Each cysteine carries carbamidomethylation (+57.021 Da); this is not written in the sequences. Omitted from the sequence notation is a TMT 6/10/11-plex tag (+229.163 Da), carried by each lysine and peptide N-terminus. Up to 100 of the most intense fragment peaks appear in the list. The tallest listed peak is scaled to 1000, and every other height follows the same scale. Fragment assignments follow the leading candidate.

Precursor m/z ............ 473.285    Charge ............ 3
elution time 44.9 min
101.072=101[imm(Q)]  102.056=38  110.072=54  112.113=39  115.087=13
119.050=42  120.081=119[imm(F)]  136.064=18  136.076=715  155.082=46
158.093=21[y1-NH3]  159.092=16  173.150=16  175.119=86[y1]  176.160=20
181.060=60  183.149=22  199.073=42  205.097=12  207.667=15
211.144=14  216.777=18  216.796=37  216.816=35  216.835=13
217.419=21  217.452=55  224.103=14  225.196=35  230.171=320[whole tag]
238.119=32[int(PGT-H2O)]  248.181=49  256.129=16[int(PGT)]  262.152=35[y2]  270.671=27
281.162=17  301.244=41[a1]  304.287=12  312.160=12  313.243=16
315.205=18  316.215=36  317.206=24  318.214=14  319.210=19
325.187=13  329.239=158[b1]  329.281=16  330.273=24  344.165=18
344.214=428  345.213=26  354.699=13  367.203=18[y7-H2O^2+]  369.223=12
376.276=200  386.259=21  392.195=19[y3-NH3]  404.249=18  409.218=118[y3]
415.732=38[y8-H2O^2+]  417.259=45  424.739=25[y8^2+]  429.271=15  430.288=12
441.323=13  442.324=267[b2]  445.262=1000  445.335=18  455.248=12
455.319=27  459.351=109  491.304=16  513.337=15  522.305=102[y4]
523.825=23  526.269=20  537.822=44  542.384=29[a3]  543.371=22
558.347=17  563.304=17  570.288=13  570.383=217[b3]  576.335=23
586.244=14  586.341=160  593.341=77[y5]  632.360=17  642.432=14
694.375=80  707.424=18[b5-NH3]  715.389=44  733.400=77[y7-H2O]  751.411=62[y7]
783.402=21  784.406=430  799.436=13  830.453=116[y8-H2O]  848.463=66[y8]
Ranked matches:
1) VLQPGTALFSR	0.99
Modified residues: only the fixed ones | Bond coverage: 9 of 10 | Order taken from the database: G5-T6

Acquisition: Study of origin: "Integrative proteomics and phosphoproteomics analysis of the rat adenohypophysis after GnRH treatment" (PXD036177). The biological source of the sample is Rattus norvegicus. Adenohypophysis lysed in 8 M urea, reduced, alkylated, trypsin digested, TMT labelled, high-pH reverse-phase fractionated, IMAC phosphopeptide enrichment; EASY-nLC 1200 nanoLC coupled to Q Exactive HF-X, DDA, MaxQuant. Recorded for this sample: material: adenohypophysis; multiplexed conditions: negative control and GnRH (gonadorelin) treated. Proteolytic enzyme: trypsin. Ions fragmented via HCD.